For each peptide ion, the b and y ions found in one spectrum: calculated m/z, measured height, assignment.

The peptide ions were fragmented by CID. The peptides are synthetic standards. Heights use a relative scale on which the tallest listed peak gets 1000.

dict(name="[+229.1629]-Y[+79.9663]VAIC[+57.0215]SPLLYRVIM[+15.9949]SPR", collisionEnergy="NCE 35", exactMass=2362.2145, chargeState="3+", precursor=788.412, mz_values=np.array([756.39, 929.50, 643.31, 724.41, 1037.56, 896.48, 804.42, 823.42, 680.89, 1003.45, 916.42, 473.20, 946.02, 872.96, 718.39, 860.97, 1003.02, 572.27, 1095.06, 359.20, 619.32, 1213.59, 1046.53, 575.82, 272.17, 1326.67, 506.24, 519.28, 874.49, 632.37, 1100.50, 1489.74, 253.62, 437.75]), intensity_values=np.array([1000, 420, 350, 320, 320, 310, 290, 260, 240, 230, 210, 200, 200, 180, 170, 160, 160, 150, 150, 120, 120, 110, 90, 80, 70, 70, 60, 50, 50, 40, 30, 20, 10, 10]), annotation=["b4", "b13++", "b3", "y12++", "y8", "y15++", "y13++", "b11++", "y11++", "b6", "b5", "b1", "y16++", "b12++", "y6", "y14++", "b14++", "b2", "b16++", "y3", "y5", "b8", "b15++", "y9++", "y2", "b9", "y4", "y8++", "y7", "y10++", "b7", "b10", "y4++", "y7++"])

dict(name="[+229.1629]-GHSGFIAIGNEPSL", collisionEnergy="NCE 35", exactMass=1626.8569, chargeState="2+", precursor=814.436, mz_values=np.array([656.85, 1012.58, 748.89, 1312.68, 899.49, 316.19, 828.46, 450.25, 729.38, 592.32, 715.37, 1183.64, 616.29, 800.41, 506.79, 1069.60, 705.37, 535.30, 913.50, 424.25, 445.23, 511.28, 568.30, 559.27, 1204.62]), intensity_values=np.array([1000, 840, 790, 700, 430, 370, 310, 210, 180, 160, 160, 140, 130, 120, 110, 100, 80, 50, 40, 30, 30, 30, 20, 10, 10]), annotation=["b11++", "b8", "b13++", "b11", "b7", "y3", "b6", "b7++", "y7", "b10++", "b5", "b10", "y6", "y8", "b8++", "b9", "b12++", "b9++", "y9", "b2", "y4", "b3", "b4", "y5", "y12"])

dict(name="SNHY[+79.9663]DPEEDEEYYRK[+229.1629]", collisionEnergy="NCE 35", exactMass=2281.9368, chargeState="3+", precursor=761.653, mz_values=np.array([794.25, 558.80, 851.39, 972.91, 794.76, 695.44, 697.20, 680.83, 616.31, 494.28, 429.76, 582.17, 745.35, 376.28, 713.23, 923.29, 1167.36, 339.14, 1041.44, 1052.34, 1296.41]), intensity_values=np.array([1000, 330, 280, 280, 260, 200, 160, 120, 100, 80, 70, 50, 40, 30, 30, 30, 30, 20, 10, 10, 10]), annotation=["b6", "y6++", "y11++", "y12++", "b12++", "y3", "b5", "y8++", "y7++", "y5++", "y4++", "b4", "y9++", "y1", "b11++", "b7", "b9", "b3", "y13++", "b8", "b10"])

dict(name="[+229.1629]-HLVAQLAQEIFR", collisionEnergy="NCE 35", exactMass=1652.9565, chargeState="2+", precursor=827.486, mz_values=np.array([1075.59, 1174.66, 1287.74, 480.31, 367.23, 579.38, 763.41, 778.48, 1004.55, 891.56, 876.49, 650.42, 962.60, 1219.70, 692.37, 435.27, 610.35, 481.80, 446.28, 1090.66, 545.83, 1479.85, 1332.78, 564.31, 740.43, 322.19, 666.90, 587.83]), intensity_values=np.array([1000, 890, 690, 560, 510, 500, 330, 320, 290, 260, 250, 230, 210, 150, 140, 130, 130, 120, 100, 100, 90, 90, 80, 70, 50, 30, 30, 10]), annotation=["y9", "y10", "y11", "b2", "b1", "b3", "y6", "b5", "y8", "b6", "y7", "b4", "b7", "b9", "y5", "y3", "b9++", "b7++", "b6++", "b8", "b8++", "b11", "b10", "y4", "b11++", "y2", "b10++", "y10++"])

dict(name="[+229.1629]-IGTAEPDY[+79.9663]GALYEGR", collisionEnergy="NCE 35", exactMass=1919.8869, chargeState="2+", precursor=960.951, mz_values=np.array([1220.50, 701.40, 1008.42, 913.48, 572.36, 501.32, 1560.72, 1578.65, 343.25, 524.25, 1397.66, 1420.58, 1689.76, 400.28, 637.33, 765.39, 1123.45, 1284.57, 361.18, 1521.63, 708.37, 1156.51, 1349.54, 1746.78, 798.46, 610.75, 1213.53]), intensity_values=np.array([1000, 920, 870, 750, 260, 160, 160, 160, 140, 140, 120, 110, 100, 80, 80, 80, 80, 80, 50, 50, 40, 40, 40, 40, 30, 20, 20]), annotation=["y10", "b5", "y8", "b7", "b4", "b3", "b12", "y14", "b1", "y4", "b11", "y12", "b13", "b2", "y5", "y7", "y9", "b10", "y3", "y13", "y6", "b8", "y11", "b14", "b6", "y10++", "b9"])

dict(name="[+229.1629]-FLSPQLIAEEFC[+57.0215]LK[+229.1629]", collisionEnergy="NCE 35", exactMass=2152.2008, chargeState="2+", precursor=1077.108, mz_values=np.array([1576.86, 1125.58, 577.35, 1028.63, 1663.89, 1238.67, 915.55, 1054.54, 490.32, 925.50, 377.24, 796.46, 1351.75, 1228.71, 802.47, 1357.76, 1664.86, 376.28, 649.39, 1777.94, 1099.67, 1776.98, 1504.82, 489.36, 1479.81, 788.93, 832.45, 674.41]), intensity_values=np.array([1000, 570, 480, 460, 400, 390, 380, 330, 290, 260, 210, 210, 190, 180, 170, 150, 150, 140, 140, 140, 130, 130, 90, 70, 60, 50, 30, 20]), annotation=["y11", "y7", "b3", "b7", "y12", "y8", "b6", "y6", "b2", "y5", "b1", "y4", "y9", "b9", "b5", "b10", "b12", "y1", "y3", "b13", "b8", "y13", "b11", "y2", "y10", "y11++", "y12++", "b4"])

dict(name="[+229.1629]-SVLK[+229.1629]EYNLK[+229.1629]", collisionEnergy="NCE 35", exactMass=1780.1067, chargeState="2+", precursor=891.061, mz_values=np.array([766.47, 1015.66, 1292.76, 376.28, 1405.85, 1252.77, 646.88, 895.51, 603.40, 683.43, 489.36, 1365.85, 732.96, 1178.72, 703.43, 416.27, 529.35, 626.89, 317.20, 1464.92, 508.33, 589.86, 443.81]), intensity_values=np.array([1000, 900, 580, 560, 560, 490, 470, 450, 410, 380, 370, 370, 350, 350, 310, 270, 260, 250, 180, 160, 100, 40, 20]), annotation=["y4", "b5", "b7", "y1", "b8", "y6", "b7++", "y5", "y3", "y7++", "y2", "y7", "y8++", "b6", "b8++", "b2", "b3", "y6++", "b1", "y8", "b5++", "b6++", "b4++"])

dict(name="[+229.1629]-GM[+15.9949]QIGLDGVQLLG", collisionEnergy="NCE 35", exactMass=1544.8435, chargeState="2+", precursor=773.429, mz_values=np.array([1116.59, 675.37, 845.48, 871.49, 1244.65, 430.27, 701.38, 960.50, 1017.52]), intensity_values=np.array([1000, 500, 500, 333, 333, 167, 167, 167, 167]), annotation=["b9", "b4", "b6", "y9", "b10", "y4", "y7", "b7", "b8"])

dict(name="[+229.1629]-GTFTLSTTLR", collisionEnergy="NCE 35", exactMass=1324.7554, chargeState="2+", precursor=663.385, mz_values=np.array([636.36, 749.44, 836.47, 938.53, 791.46, 1038.57, 1039.58, 690.41, 577.33, 937.52, 1151.65, 388.24, 535.31, 490.30, 287.19, 288.20, 345.71, 389.25]), intensity_values=np.array([1000, 1000, 636, 636, 545, 545, 545, 409, 364, 364, 364, 318, 318, 273, 227, 136, 91, 91]), annotation=["b4", "b5", "b6", "y8", "y7", "b8", "y9", "y6", "y5", "b7", "b9", "b2", "b3", "y4", "b1", "y2", "y6++", "y3"])

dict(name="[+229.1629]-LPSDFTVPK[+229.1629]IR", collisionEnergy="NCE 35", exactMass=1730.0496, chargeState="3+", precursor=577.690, mz_values=np.array([545.35, 642.37, 694.91, 789.43, 343.25, 742.51, 778.98, 371.76, 890.48, 722.43, 421.29, 989.55, 175.12, 471.82, 527.34, 841.58]), intensity_values=np.array([1000, 420, 290, 140, 120, 100, 100, 70, 40, 30, 20, 20, 10, 10, 10, 10]), annotation=["y7++", "b4", "y10++", "b5", "b1", "y4", "b10++", "y4++", "b6", "b9++", "y5++", "b7", "y1", "y6++", "b3", "y5"])

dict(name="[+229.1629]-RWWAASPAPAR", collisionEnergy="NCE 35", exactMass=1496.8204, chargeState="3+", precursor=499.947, mz_values=np.array([578.32, 662.36, 511.30, 669.37, 598.33, 175.12, 450.76, 415.24, 343.21, 626.84, 414.25, 256.15, 463.75, 740.40, 542.80, 379.72, 386.27, 370.71, 556.79, 900.50, 286.68, 987.54, 193.64, 572.35, 829.47, 1155.63, 299.67, 758.43, 926.48, 1112.56]), intensity_values=np.array([1000, 740, 600, 330, 320, 270, 270, 230, 210, 170, 150, 120, 110, 100, 90, 80, 80, 60, 60, 60, 50, 50, 40, 40, 30, 30, 20, 20, 20, 10]), annotation=["b8++", "b10++", "y5", "y7", "y6", "y1", "b5++", "b4++", "y3", "b9++", "y4", "y5++", "y9++", "y8", "b7++", "b3++", "b1", "y8++", "y10++", "b5", "b2++", "b6", "b1++", "b2", "b4", "b8", "y6++", "b3", "y9", "y10"])

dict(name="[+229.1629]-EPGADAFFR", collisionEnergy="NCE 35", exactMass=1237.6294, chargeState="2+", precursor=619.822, mz_values=np.array([540.29, 699.35, 880.43, 359.21, 917.46, 770.39, 1064.53, 584.32, 783.38, 513.29, 655.32, 175.12, 322.19, 440.72, 469.26, 726.36]), intensity_values=np.array([1000, 860, 750, 530, 160, 130, 70, 30, 30, 20, 20, 10, 10, 10, 10, 10]), annotation=["y4", "b5", "y8", "b1", "b7", "b6", "b8", "b4", "y7", "b3", "y5", "y1", "y2", "y8++", "y3", "y6"])

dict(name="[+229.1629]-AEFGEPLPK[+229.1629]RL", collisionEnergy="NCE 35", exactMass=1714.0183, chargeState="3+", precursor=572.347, mz_values=np.array([476.83, 763.38, 643.40, 430.25, 634.34, 371.76, 742.51, 707.92, 301.21, 577.32, 714.42, 952.65, 973.52]), intensity_values=np.array([1000, 600, 150, 80, 70, 50, 40, 30, 20, 20, 20, 20, 20]), annotation=["y6++", "b5", "y9++", "b2", "b4", "y4++", "y4", "y10++", "b1", "b3", "b9++", "y6", "b7"])

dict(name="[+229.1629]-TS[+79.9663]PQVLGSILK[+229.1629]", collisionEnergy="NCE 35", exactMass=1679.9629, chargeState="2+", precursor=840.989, mz_values=np.array([1183.76, 859.58, 746.50, 822.40, 498.22, 376.28, 489.36, 935.48, 958.65, 1305.70, 602.44, 689.48, 723.33, 331.22, 479.83, 992.50, 1350.76]), intensity_values=np.array([1000, 220, 190, 150, 130, 90, 90, 90, 60, 60, 40, 40, 40, 30, 20, 20, 10]), annotation=["y9", "y6", "y5", "b5", "b2", "y1", "y2", "b6", "y7", "b10", "y3", "y4", "b4", "b1", "y7++", "b7", "y10"])